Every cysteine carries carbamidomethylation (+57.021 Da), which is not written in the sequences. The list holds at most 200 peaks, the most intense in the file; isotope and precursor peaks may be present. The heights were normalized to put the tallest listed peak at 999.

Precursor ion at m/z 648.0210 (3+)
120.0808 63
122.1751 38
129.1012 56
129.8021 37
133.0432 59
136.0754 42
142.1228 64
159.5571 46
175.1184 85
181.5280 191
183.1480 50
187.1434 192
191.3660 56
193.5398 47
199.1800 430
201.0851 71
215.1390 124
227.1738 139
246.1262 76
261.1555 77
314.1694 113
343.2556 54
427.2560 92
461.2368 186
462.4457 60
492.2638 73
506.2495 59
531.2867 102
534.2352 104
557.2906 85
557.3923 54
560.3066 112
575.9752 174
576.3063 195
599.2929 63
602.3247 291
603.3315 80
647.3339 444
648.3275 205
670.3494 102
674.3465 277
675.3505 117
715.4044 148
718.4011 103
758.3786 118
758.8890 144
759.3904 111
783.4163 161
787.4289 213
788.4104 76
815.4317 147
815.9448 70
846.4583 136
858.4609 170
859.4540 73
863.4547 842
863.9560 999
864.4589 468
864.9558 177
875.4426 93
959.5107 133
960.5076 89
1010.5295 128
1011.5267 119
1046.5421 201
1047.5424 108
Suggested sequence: LIAELENISTALNVAENK (0.99)
Modified residues: none; Chemical formula: C84H144N22O30; Monoisotopic mass: 1941.0419 Da; Precursor error: -0.4 ppm; Share of listed intensity explained: 27%; Cleavages seen: 11 of 17; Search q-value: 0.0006; Residues whose order the peaks leave open: A3-E4, L5-N7, A15-E16, N17-K18
Peaks accounted for:
199.1800	a2
674.3465	y6
787.4289	y7
1046.5421	y10
461.2368	y4
858.4609	y8
783.4163	b7
227.1738	b2
959.5107	y9
675.3505	y6 M+1
314.1694	IAE internal
560.3066	y5
1047.5424	y10 M+1
427.2560	b4
960.5076	y9 M+1
261.1555	y2
129.1012	y1-H2O
Further peaks fit a co-eluting peptide: ITPLSRPGATACLAENLR, 3+, precursor 647.35. Ions: y1 175.1184, b2 215.1390, y4 531.2867, y5 602.3247, y6 715.4044, y7 875.4426

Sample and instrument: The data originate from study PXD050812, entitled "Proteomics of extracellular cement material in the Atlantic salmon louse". The specimen is from Lepeophtheirus salmonis. The sample: material: cement (egg string material); time: adult female; extract: SDS-PAGE gel band at 100 kDa. Protease: trypsin. Acquisition: HCD on Orbitrap Eclipse.